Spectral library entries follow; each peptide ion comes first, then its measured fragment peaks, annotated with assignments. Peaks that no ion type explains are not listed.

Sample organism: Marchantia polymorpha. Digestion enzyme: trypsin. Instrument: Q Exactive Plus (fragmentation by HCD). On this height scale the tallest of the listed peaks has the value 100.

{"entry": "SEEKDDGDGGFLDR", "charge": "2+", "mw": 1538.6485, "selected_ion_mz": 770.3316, "mz": [102.0553,120.0806,158.0928,175.1186,189.0865,199.0714,217.0814,240.1337,244.1295,258.1444,273.1205,290.1448,328.1137,346.1231,355.1616,373.1714,403.2316,474.2156,488.1994,550.3002,571.2345,588.7669,589.2479,597.7710,607.3203,653.2870,662.2922,664.3391,704.2693,717.8084,726.8160,761.3245,779.3677,836.3873,858.3098,876.3189,951.4142,1048.4296,1066.4409,1137.4304,1194.5367,1305.5673,1323.5758,1365.5468], "i": [5.9,2.7,2.5,48.0,32.0,2.2,56.6,48.8,2.5,12.2,2.3,11.4,3.5,14.8,3.6,6.1,7.9,5.9,4.2,3.5,7.0,3.0,24.7,66.4,7.0,35.1,66.8,64.2,18.7,6.1,4.3,33.5,10.8,52.1,2.4,16.6,44.3,3.3,100.0,2.5,22.1,4.8,11.9,8.4], "annotation": ["imm(E)","imm(F)","y1-NH3","y1","a2","b2-H2O","b2","internal EK-H2O","internal KD","internal EK","y2-NH3","y2","b3-H2O","b3","internal EKD-H2O","internal EKD","y3","b4","internal EKDD","y4","b5-H2O","y11-H2O++","b5","y11++","y5","y12-H2O++","y12++","y6","b6","y13-H2O++","y13++","p-H2O++","y7","y8","b8-H2O","b8","y9","y10-H2O","y10","b11","y11","y12-H2O","y12","b13"]}
Match confidence: 99%

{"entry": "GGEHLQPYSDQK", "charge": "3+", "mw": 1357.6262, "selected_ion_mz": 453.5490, "mz": [101.0712,102.0552,110.0714,115.0504,129.1021,130.0859,136.0757,147.1124,257.1612,258.1430,275.1707,353.1573,369.1782,381.1497,463.1812,466.2389,477.2310,494.2331,622.2942,640.2910,737.3434], "i": [22.1,22.3,25.8,20.1,100.0,20.6,34.7,47.6,42.8,42.1,27.8,12.7,23.5,14.4,17.0,18.8,54.9,29.1,41.6,26.6,38.4], "annotation": ["imm(Q)","imm(E)","imm(H)","b2","y1-H2O","y1-NH3","imm(Y)","y1","y2-H2O","y2-NH3","y2","a4","y6++","b4","internal PYSD","a5","y4","b5","b6","y5","y6"]}
Match confidence: 99%

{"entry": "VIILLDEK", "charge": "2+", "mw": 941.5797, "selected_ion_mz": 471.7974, "mz": [129.1019,130.0861,147.1131,185.1644,199.1803,213.1592,227.1747,229.1177,245.0763,258.1442,276.1546,326.2442,340.2578,342.2024,358.1581,373.1703,374.1558,391.1815,455.2858,486.2542,504.2656,617.3498,712.4193,730.4324,843.5192], "i": [6.6,1.4,4.5,100.0,15.8,41.5,16.3,2.4,2.2,13.0,22.3,6.2,2.5,4.1,4.9,3.1,1.4,17.0,2.8,2.0,26.6,29.0,2.2,78.1,9.1], "annotation": ["y1-H2O","y1-NH3","y1","a2","internal II-CO","b2","internal II","internal LD","internal DE","y2-H2O","y2","b3","internal IIL","internal LLD","internal LDE","y3-H2O","y3-NH3","y3","internal ILLD","y4-H2O","y4","y5","y6-H2O","y6","y7"]}
Match confidence: 99%